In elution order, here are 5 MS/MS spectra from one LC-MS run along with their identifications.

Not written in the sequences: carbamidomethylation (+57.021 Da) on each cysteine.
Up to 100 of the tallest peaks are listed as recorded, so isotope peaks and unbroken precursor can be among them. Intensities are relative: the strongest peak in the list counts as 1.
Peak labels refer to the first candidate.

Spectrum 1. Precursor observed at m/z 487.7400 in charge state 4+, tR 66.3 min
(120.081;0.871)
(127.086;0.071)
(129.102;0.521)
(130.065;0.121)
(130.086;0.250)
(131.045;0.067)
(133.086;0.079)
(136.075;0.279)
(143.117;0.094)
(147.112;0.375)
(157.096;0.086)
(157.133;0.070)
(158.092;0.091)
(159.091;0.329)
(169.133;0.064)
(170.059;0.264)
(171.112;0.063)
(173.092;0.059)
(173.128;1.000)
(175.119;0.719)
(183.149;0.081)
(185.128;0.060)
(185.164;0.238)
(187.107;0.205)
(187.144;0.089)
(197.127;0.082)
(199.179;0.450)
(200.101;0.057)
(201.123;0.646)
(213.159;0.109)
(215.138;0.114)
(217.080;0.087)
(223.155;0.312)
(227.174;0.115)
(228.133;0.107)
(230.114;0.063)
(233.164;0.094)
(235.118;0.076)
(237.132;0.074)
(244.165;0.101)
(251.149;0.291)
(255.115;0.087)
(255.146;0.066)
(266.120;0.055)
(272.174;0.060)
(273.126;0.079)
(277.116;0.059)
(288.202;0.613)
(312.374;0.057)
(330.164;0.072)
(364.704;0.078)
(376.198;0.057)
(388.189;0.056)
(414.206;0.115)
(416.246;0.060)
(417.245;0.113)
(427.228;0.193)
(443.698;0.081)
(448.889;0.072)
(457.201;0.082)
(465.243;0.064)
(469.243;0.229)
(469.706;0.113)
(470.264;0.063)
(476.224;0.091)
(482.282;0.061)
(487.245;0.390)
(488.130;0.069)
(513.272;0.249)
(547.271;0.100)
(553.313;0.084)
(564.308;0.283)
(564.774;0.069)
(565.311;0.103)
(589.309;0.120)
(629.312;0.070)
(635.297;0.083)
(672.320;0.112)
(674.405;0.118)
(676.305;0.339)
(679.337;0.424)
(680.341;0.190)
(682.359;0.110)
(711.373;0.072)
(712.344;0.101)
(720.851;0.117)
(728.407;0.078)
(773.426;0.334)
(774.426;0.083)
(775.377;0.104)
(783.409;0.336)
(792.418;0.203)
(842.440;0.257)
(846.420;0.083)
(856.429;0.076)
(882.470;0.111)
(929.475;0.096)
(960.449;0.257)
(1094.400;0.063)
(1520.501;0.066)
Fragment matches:
ion	m/z
y1 +R	175.12
y2 +I	288.20
y3 +E	417.25
y4 +F	564.31
y5 +D	679.34
y6 +I	792.42
y7 +H	929.48
y7 2+	465.24
y10 2+ +HNY	672.32
y11 2+ +P	720.85
b10 2+	635.30
y1-NH3	158.09
y11-NH3 2+	712.34
a1	131.05
a2	230.11
imm(F)	120.08
imm(Y)	136.08
y4 13C	565.31
y5 13C	680.34
Likeliest peptide: [Carbamyl]-DVHLPHNYHIDFEIR
Chance of being right: 0.99
Not ruled out: n/a

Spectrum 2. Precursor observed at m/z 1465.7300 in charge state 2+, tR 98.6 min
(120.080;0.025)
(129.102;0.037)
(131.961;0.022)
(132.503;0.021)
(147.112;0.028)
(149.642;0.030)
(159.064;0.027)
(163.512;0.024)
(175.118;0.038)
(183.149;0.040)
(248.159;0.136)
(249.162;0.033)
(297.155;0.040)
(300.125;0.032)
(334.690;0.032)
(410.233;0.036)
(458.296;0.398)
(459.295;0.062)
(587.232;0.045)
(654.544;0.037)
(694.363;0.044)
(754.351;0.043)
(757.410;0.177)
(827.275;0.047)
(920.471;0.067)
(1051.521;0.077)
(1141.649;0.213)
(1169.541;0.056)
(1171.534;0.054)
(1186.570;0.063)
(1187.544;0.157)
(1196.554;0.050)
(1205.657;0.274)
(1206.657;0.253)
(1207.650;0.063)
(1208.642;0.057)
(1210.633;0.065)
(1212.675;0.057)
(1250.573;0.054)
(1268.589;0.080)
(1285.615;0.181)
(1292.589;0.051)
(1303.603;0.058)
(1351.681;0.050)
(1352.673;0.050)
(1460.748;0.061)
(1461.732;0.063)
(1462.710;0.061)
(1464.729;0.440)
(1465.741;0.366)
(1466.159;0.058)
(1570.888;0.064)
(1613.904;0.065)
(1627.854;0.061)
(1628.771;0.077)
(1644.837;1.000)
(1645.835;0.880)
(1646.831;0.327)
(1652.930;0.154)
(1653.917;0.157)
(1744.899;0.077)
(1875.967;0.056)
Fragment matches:
ion	m/z
y1 +K	147.11
y2 +T	248.16
y4 +PI	458.30
y7 +NGQ	757.41
y8 +Y	920.47
y9 +M	1051.52
y13	1460.75
y15 +PS	1644.84
b13	1285.62
y1-H2O	129.10
b8-NH3	754.35
b13-NH3	1268.59
int. PAQ	297.16
y2 13C	249.16
y4 13C	459.30
y15 13C	1645.84
y15 13C2	1646.83
Likeliest peptide: MGQLGLGNQTDAVPSPAQIMYNGQPITK at M+1
Chance of being right: 0.90
Not ruled out: n/a

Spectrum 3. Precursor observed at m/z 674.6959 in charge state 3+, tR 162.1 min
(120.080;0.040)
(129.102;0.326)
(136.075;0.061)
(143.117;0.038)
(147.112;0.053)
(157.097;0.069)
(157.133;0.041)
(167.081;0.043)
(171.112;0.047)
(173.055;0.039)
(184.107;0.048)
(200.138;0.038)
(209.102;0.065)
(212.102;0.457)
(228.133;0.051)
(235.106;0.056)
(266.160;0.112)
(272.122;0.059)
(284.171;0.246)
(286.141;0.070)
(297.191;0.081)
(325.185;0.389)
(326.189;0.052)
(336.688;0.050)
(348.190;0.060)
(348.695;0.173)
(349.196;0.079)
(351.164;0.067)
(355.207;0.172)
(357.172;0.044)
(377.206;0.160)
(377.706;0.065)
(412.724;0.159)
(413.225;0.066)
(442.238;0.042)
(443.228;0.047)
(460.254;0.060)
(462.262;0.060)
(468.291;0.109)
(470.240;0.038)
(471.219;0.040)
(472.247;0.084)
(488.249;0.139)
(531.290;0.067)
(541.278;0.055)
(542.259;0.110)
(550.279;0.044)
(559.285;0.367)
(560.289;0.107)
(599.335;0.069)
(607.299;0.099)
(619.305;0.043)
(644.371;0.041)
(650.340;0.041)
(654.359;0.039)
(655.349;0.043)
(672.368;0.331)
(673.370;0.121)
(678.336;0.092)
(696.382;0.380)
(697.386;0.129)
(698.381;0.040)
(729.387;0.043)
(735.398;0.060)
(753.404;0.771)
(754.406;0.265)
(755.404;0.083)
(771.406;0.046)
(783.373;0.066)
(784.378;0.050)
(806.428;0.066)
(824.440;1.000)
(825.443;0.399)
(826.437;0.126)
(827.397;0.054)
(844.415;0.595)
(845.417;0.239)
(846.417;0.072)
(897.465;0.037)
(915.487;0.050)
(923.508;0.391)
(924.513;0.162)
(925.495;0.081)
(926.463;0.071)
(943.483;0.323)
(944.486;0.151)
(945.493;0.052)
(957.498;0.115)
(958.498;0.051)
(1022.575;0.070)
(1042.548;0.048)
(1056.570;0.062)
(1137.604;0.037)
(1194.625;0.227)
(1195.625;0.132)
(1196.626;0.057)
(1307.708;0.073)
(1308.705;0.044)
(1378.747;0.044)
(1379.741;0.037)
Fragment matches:
ion	m/z
y1 +K	147.11
y2 +H	284.17
y3 +A	355.21
y4 +L	468.29
y5 +M	599.34
y6 +P	696.38
y6 2+	348.70
y7 +G	753.40
y7 2+	377.21
y8 +A	824.44
y8 2+	412.72
y9 +V	923.51
y9 2+	462.26
y10 +V	1022.58
y11 +D	1137.60
y12 +G	1194.63
y13 +I	1307.71
y13 2+	654.36
y14 +A	1378.75
y15 2+ +Y	771.41
b1 +[Carbamyl]-I	157.10
y2-H2O	266.16
b3-NH3	351.16
a1	129.10
int. IG-CO	143.12
int. IG	171.11
int. GD	173.06
int. PN-CO	184.11
int. NI-CO	200.14
int. AH	209.10
int. PN	212.10
int. NI	228.13
int. YA	235.11
int. GDV	272.12
int. PNI	325.19
int. IYA	348.19
int. PNIY	488.25
int. PMLAH	550.28
int. PNIYA	559.29
int. PNIYAI	672.37
imm(Y)	136.08
int. PNI 13C	326.19
y6 2+ 13C	349.20
y7 2+ 13C	377.71
y8 2+ 13C	413.23
int. PNIYA 13C	560.29
int. PNIYAI 13C	673.37
y6 13C	697.39
y7 13C	754.41
y7 13C2	755.40
y8 13C	825.44
y9 13C	924.51
y12 13C	1195.63
y12 13C2	1196.63
y13 13C	1308.71
y14 13C	1379.74
Likeliest peptide: [Carbamyl]-IPNIYAIGDVVAGPMLAHK
Chance of being right: 0.99
Not ruled out: n/a

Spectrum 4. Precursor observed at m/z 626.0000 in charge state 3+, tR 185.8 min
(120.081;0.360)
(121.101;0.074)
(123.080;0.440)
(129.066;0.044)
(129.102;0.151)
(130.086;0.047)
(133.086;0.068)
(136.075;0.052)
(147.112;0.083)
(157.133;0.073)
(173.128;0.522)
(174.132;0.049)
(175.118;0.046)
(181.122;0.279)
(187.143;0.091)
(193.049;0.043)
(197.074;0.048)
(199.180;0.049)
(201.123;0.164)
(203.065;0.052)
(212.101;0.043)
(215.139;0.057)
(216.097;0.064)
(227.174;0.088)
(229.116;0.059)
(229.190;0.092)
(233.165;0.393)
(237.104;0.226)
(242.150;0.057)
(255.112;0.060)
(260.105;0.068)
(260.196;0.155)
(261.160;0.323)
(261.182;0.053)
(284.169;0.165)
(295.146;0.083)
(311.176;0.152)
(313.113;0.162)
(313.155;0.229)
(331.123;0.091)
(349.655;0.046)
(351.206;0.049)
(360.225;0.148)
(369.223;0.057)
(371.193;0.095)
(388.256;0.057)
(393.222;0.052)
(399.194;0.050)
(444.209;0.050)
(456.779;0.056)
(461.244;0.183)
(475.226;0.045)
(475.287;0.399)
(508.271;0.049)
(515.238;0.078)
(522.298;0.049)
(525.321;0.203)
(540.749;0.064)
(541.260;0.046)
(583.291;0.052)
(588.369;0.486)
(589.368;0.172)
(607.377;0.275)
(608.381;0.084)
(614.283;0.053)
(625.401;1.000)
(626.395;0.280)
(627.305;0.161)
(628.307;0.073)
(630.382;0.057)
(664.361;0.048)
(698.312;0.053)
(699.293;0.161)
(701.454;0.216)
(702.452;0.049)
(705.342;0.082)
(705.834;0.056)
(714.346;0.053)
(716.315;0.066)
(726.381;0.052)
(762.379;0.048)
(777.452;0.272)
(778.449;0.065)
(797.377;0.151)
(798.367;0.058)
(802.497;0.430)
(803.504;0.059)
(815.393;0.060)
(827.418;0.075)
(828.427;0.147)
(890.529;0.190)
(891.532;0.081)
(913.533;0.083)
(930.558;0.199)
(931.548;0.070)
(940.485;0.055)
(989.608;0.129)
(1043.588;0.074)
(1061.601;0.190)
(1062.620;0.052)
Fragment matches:
ion	m/z
y1 +K	147.11
y2 +L	260.20
y3 +Q	388.26
y4 +S	475.29
y5 +L	588.37
y6 +L	701.45
y7 +T	802.50
y8 +Q	930.56
y9 +M	1061.60
b2 +N[Deamidated]S	203.07
b3 +Q	331.12
b4 +L	444.21
b5 +A	515.24
b7 +NS	716.32
b8 +V	815.39
y1-H2O	129.10
y1-NH3	130.09
y8-NH3	913.53
y8-H2O 2+	456.78
y9-H2O	1043.59
y9-H2O 2+	522.30
b3-H2O	313.11
b7-H2O	698.31
b7-NH3	699.29
b8-H2O	797.38
b8-NH3	798.37
y5 13C	589.37
y6 13C	702.45
y7 13C	803.50
Likeliest peptide: N[Deamidated]SQLANSVMQTLLSQLK
Chance of being right: 0.85
Not ruled out: n/a

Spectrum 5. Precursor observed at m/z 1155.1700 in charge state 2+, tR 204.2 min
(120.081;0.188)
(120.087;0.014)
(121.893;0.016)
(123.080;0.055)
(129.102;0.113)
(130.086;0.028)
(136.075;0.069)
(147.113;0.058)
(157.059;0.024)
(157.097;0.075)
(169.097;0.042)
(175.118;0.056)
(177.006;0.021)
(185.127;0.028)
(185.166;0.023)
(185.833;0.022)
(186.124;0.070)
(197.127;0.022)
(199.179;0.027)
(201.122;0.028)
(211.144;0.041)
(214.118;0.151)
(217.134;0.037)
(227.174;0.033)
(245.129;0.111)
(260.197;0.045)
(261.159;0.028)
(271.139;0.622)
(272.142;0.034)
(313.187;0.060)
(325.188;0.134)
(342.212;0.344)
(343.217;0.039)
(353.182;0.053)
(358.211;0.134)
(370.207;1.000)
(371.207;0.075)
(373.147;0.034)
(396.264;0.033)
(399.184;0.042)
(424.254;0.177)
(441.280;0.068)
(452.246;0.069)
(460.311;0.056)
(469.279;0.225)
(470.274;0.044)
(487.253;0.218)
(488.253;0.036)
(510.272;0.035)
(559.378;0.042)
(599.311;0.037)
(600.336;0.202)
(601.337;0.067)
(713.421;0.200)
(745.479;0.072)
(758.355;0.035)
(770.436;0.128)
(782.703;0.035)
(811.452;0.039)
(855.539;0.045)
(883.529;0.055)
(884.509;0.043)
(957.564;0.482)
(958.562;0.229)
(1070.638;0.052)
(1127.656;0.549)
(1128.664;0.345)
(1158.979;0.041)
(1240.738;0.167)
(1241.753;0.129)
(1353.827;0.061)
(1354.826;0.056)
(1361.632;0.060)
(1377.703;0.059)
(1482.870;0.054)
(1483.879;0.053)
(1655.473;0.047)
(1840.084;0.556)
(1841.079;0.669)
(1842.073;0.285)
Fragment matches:
ion	m/z
y1 +K	147.11
y2 +L	260.20
y4 +SI	460.31
y5 +V	559.38
y7 +SV	745.48
y9 +PD	957.56
y10 +L	1070.64
y11 +G	1127.66
y12 +I	1240.74
y13 +L	1353.83
y14 +E	1482.87
y17 +PFL	1840.08
b2 +GV	157.10
b3 +N	271.14
b4 +V	370.21
b5 +V	469.28
y1-NH3	130.09
b4-NH3	353.18
b5-NH3	452.25
a2	129.10
a4	342.21
a5	441.28
int. VN-CO	186.12
int. VP	197.13
int. LI-CO	199.18
int. SI	201.12
int. LP	211.14
int. VN	214.12
int. PF-CO	217.13
int. LI	227.17
int. PF	245.13
int. FL	261.16
int. VNV	313.19
int. PFL	358.21
int. PDSV	399.18
int. PFLE	487.25
int. PFLEL	600.34
int. PFLELI	713.42
imm(F)	120.08
b3 13C	272.14
a4 13C	343.22
b4 13C	371.21
int. PFLE 13C	488.25
int. PFLEL 13C	601.34
y9 13C	958.56
y11 13C	1128.66
y13 13C	1354.83
y14 13C	1483.88
y17 13C	1841.08
y17 13C2	1842.07
Likeliest peptide: GVNVVPFLELIGLPDSVVSILK at M+1
Chance of being right: 0.90
Not ruled out: n/a

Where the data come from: Sample source (organism): Homo sapiens. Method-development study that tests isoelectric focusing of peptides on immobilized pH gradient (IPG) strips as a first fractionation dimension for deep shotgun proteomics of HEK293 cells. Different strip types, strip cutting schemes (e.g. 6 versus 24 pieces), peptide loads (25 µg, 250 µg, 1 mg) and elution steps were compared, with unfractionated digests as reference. Recorded for this sample: run type: fraction series; strain: HEK293; material: cells; dose: 1 mg peptide; fraction: 03. For digestion, trypsin was used. Fragmentation = HCD.